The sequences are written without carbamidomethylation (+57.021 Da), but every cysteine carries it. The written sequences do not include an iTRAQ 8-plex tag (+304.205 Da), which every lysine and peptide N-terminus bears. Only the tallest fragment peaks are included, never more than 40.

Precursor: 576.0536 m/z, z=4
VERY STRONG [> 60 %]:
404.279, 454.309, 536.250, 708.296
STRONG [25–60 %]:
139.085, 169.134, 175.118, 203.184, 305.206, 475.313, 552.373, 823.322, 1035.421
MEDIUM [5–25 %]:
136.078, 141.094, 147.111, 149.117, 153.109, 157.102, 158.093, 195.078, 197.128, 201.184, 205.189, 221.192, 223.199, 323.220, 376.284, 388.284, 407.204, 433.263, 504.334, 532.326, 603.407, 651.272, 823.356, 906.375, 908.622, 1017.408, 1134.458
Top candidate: VAKPVVEM(+15.99)DGDEMTR, probability 99%
Chemical formula: C83[13C]14H165N25[15N]2O32S2
Mass error: -4.9 ppm
Cleavages seen: 10 of 14
From protein: Isocitrate dehydrogenase [NADP] (IDH2, A0ABI7YM89)
Location: 46-60
Observed mass: 2300.185 Da
Assignments: y1-NH3 = 158.093 | internal PV-CO = 169.134 | y1 = 175.118 | internal PV = 197.128 | a1 = 376.284 | b1 = 404.279 | y3 = 407.204 | b3(2+) = 454.309 | b2 = 475.313 | y4 = 536.250 | b5(2+) = 552.373 | y5 = 651.272 | y6 = 708.296 | y7 = 823.322

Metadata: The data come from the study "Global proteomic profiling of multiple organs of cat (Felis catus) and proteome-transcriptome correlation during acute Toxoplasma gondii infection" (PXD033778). Sample organism: Felis catus. Sample conditions: time: 7 days post-infection. Protease: trypsin. Which instrument? TripleTOF 5600.